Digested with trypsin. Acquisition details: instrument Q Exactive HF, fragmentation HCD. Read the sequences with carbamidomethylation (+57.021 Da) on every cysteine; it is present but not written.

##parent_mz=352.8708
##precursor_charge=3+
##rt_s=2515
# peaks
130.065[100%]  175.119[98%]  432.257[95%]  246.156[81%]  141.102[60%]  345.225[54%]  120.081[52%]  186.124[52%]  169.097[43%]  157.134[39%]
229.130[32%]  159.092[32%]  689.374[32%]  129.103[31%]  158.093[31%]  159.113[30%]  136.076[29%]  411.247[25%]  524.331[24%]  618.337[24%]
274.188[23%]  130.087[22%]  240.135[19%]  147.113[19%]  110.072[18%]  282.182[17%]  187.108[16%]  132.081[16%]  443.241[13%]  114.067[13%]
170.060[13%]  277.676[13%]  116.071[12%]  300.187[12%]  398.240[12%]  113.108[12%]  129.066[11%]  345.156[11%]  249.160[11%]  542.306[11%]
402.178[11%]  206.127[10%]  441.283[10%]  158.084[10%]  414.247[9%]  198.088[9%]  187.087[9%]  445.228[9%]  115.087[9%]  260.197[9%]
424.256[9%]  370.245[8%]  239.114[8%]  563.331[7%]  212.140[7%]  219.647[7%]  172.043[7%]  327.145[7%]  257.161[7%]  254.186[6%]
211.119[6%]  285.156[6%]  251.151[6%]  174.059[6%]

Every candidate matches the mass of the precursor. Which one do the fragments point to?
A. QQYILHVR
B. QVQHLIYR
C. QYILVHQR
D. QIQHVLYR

Select A (QQYILHVR). Compare the matched b and y ions: 5 for A, 1 for B, 1 for C and 1 for D.

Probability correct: 0.99
Marked peaks:
ion	m/z
y1	175.12
y2	274.19
y3	411.25
y3++	206.13
y4	524.33
y1-NH3	158.09
y2-NH3	257.16
b2-H2O	239.11
b3-H2O	402.18
a2	229.13
H immonium	110.07
Y immonium	136.08